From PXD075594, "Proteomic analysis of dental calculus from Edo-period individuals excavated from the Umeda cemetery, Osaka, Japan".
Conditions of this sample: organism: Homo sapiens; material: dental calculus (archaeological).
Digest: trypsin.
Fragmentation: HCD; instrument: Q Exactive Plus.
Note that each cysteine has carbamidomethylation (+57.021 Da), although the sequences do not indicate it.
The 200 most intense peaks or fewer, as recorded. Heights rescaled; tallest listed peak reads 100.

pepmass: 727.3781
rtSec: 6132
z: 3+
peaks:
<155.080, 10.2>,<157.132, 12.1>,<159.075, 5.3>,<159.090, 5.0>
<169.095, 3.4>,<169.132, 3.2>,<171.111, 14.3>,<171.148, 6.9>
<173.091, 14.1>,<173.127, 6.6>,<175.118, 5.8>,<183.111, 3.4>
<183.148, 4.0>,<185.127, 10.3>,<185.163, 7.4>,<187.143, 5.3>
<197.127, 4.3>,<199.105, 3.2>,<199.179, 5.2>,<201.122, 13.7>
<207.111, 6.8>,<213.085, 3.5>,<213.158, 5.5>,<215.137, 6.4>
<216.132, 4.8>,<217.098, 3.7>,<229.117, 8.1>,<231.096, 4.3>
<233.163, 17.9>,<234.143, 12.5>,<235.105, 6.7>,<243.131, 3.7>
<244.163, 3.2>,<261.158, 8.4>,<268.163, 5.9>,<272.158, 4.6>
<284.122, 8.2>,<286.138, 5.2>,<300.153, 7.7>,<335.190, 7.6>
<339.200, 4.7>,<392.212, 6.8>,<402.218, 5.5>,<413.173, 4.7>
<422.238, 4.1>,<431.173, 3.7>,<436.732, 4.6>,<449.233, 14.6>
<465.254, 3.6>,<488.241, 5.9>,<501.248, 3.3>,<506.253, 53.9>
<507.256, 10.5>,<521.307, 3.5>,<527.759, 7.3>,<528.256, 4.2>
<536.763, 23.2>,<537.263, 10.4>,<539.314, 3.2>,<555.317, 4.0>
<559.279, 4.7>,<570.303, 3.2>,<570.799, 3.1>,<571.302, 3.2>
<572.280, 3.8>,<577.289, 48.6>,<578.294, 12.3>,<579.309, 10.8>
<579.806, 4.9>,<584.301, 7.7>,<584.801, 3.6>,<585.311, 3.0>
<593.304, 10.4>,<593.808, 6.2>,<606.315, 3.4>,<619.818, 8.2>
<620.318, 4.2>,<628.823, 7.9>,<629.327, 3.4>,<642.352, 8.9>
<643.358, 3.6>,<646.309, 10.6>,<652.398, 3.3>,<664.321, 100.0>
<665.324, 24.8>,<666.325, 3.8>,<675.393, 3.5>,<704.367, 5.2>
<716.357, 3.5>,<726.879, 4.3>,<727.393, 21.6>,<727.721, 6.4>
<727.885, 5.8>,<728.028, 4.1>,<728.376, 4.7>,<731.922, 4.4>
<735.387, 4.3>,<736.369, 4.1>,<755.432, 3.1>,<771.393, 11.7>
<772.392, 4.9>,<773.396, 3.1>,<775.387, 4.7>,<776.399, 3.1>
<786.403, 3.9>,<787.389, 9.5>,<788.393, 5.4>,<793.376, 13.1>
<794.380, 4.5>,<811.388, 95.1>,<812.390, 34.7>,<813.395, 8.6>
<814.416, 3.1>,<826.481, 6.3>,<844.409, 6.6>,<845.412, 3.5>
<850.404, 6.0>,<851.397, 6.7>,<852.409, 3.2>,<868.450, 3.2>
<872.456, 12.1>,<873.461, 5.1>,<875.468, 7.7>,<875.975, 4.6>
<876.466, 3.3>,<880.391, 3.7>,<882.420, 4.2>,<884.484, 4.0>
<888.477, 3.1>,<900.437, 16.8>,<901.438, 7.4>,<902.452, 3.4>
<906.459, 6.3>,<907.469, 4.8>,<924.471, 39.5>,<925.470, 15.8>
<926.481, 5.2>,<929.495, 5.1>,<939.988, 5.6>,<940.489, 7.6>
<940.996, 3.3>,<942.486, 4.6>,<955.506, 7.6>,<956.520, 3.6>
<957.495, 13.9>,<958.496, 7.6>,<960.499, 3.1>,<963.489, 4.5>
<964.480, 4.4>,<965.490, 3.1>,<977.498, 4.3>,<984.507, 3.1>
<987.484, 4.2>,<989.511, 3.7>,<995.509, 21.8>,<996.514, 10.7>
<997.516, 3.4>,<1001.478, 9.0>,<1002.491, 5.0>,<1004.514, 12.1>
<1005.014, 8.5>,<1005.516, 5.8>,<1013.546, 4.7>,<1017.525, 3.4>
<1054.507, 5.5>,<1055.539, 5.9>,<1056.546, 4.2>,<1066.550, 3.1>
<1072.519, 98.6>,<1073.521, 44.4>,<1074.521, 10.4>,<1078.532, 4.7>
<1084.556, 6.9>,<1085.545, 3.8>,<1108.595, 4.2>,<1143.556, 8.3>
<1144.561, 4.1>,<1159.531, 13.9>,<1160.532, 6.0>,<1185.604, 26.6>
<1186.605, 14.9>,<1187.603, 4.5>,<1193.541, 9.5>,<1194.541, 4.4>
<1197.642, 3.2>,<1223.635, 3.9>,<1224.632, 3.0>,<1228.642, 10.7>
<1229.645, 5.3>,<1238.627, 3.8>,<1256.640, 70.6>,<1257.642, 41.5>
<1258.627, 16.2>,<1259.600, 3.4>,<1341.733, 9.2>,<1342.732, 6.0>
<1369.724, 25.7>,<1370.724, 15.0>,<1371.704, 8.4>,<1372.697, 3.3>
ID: ATEESLRGIDIALFSAGGGTSK (prob. 0.99)
Mods: none | Chemical formula: C93H154N26O34 | Precursor error: +0.2 ppm | Backbone bonds with an ion: 17 of 21 | Observed mass: 2179.112 Da
Assigned peaks:
234.143: y2 +SK
335.190: y3 +T
392.212: y4 +G
449.233: y5 +G
506.253: y6 +G
577.289: y7 +A
664.321: y8 +S
811.388: y9 +F
924.471: y10 +L
995.509: y11 +A
1108.595: y12 +I
875.468: y18++
939.988: y19++ +E
1004.514: y20++ +E
173.091: b2 +AT
431.173: b4 +EE
787.389: b7 +SLR
844.409: b8 +G
957.495: b9 +I
1072.519: b10 +D
536.763: b10++
1185.604: b11 +I
593.304: b11++
1256.640: b12 +A
628.823: b12++
1369.724: b13 +L
216.132: y2-H2O
488.241: y6-H2O
559.279: y7-H2O
646.309: y8-H2O
793.376: y9-H2O
906.459: y10-H2O
977.498: y11-H2O
155.080: b2-H2O
284.122: b3-H2O
1054.507: b10-H2O
527.759: b10-H2O++
584.301: b11-H2O++
1238.627: b12-H2O
619.818: b12-H2O++
929.495: a9
1228.642: a12
1341.733: a13
157.132: internal IA-CO
159.075: internal SA
173.127: internal SL-CO
183.111: internal SL-H2O
185.127: internal IA
201.122: internal SL
207.111: internal FS-CO
213.085: internal TE-H2O
229.117: internal ID
231.096: internal TE
233.163: internal LF-CO
235.105: internal FS
261.158: internal LF
286.138: internal GID
300.153: internal DIA
507.256: y6 M+1
528.256: b10-H2O++ M+1
537.263: b10++ M+1
578.294: y7 M+1
584.801: b11-H2O++ M+1
593.808: b11++ M+1
620.318: b12-H2O++ M+1
629.327: b12++ M+1
665.324: y8 M+1
666.325: y8 M+2
788.393: b7 M+1
794.380: y9-H2O M+1
812.390: y9 M+1
813.395: y9 M+2
845.412: b8 M+1
875.975: y18++ M+1
907.469: y10-H2O M+1
925.470: y10 M+1
926.481: y10 M+2
940.489: y19++ M+1
940.996: y19++ M+2
958.496: b9 M+1
996.514: y11 M+1
997.516: y11 M+2
1005.014: y20++ M+1
1005.516: y20++ M+2
1073.521: b10 M+1
1074.521: b10 M+2
1186.605: b11 M+1
1187.603: b11 M+2
1229.645: a12 M+1
1257.642: b12 M+1
1342.732: a13 M+1
1370.724: b13 M+1
Likely also present: GITPGLATVLVGDDPASHAYVK, 3+, precursor 727.73. Ions: b2 171.111, b3 272.158, b6 539.314, y6 704.367, y8 872.456, y9 987.484, y11 1159.531